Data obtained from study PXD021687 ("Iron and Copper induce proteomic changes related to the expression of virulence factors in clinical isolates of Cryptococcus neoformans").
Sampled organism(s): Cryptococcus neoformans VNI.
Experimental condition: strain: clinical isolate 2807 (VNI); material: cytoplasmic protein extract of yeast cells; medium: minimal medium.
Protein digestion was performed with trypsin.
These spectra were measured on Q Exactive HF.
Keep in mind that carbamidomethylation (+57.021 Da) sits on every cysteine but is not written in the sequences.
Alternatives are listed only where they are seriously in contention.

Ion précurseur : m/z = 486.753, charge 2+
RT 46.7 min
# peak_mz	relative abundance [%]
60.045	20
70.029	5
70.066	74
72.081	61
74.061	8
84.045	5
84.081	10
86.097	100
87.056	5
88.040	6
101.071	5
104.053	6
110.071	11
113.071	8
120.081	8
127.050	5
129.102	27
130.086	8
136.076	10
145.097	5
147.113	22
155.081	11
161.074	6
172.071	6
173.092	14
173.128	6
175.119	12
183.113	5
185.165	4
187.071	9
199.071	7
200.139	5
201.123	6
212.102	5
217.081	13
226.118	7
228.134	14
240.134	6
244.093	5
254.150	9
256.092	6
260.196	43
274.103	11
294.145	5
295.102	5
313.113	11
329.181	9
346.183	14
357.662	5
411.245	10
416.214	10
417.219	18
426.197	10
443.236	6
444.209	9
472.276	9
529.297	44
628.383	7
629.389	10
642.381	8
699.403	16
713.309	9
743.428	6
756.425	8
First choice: SEGGLGPDLK
Certainty: firm, 99%
PTMs: none
Monoisotopic mass: 971.4924 Da
Explained intensity: 63%
Cleavages seen: 8 of 9
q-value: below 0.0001
Source protein: Peroxiredoxin (Alkyl hydroperoxide reductase subunit C) (CNAG_03482, J9VQF1)
Residues: 93-102
Protein's organism: Cryptococcus neoformans
Order not shown by the fragments: P7-D8
Fragment annotation: 86.097 -> immonium L/I, 70.066 -> immonium P, 529.297 -> y5, 260.196 -> y2, 129.102 -> y1-H2O, 147.113 -> y1, 60.045 -> a1, 699.403 -> y7, 228.134 -> GGL internal, 217.081 -> b2, 155.081 -> GP internal, 313.113 -> b4-H2O, 274.103 -> b3, 84.081 -> immonium K-NH3, 416.214 -> a5, 426.197 -> b5-H2O, 444.209 -> b5, 713.309 -> b8, 187.071 -> EG internal, 472.276 -> y4, 130.086 -> y1-NH3, 756.425 -> y8, 642.381 -> y6, 199.071 -> b2-H2O, 256.092 -> b3-H2O, 88.040 -> immonium D, 443.236 -> y9^2, 244.093 -> EGG internal, 84.045 -> immonium E-H2O